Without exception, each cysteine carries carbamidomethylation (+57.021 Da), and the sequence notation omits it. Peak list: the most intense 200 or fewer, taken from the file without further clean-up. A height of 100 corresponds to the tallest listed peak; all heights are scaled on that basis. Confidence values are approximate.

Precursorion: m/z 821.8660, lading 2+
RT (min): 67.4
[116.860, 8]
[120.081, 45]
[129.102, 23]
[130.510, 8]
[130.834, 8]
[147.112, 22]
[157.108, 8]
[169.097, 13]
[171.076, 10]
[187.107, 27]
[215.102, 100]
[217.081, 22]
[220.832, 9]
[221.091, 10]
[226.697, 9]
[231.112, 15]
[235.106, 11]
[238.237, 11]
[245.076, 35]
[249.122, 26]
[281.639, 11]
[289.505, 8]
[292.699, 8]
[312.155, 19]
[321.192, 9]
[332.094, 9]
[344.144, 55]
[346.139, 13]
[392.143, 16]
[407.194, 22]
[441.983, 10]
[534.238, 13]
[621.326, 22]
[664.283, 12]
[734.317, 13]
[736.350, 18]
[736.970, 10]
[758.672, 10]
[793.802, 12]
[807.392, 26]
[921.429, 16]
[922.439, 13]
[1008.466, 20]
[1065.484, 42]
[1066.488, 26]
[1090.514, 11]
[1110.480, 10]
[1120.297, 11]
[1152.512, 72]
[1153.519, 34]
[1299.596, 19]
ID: VDEFSGSNADTLMEK (99%)
Modified residues: none
Error: -1.1 ppm
Intensity explained: 68%
Backbone bonds with an ion: 11 of 14
Source protein: Thioredoxin (txnb, A0A671UH17)
Protein positions: 89-103
Order not shown by the fragments: V1-D2, T11-L12, M13-E14
Peak assignments: imm F = 120.081, y1-H2O+ = 129.102, y1+ = 147.112, a2+ = 187.107, b2+ = 215.102, int DT = 217.081, int FS = 235.106, int DE = 245.076, b3+ = 344.144, int DEF = 392.143, y3+ = 407.194, y5+ = 621.326, y6+ = 736.350, y7+ = 807.392, y8+ = 921.429, y8+ 13C = 922.439, y9+ = 1008.466, y10+ = 1065.484, y10+ 13C = 1066.488, y11+ = 1152.512, y11+ 13C = 1153.519, y12+ = 1299.596

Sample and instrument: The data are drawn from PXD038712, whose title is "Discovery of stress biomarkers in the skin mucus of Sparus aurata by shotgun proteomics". Sample source (organism): Sparus aurata. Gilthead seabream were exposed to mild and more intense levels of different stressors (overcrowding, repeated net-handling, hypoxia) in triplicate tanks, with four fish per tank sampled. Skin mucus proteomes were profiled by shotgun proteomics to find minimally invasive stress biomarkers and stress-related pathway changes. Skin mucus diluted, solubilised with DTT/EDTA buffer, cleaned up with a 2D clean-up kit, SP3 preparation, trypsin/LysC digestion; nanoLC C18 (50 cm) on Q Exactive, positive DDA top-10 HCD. Sample details: material: skin mucus; treatment: hypoxia. Protein cleavage by trypsin. The peptides were measured on Q Exactive.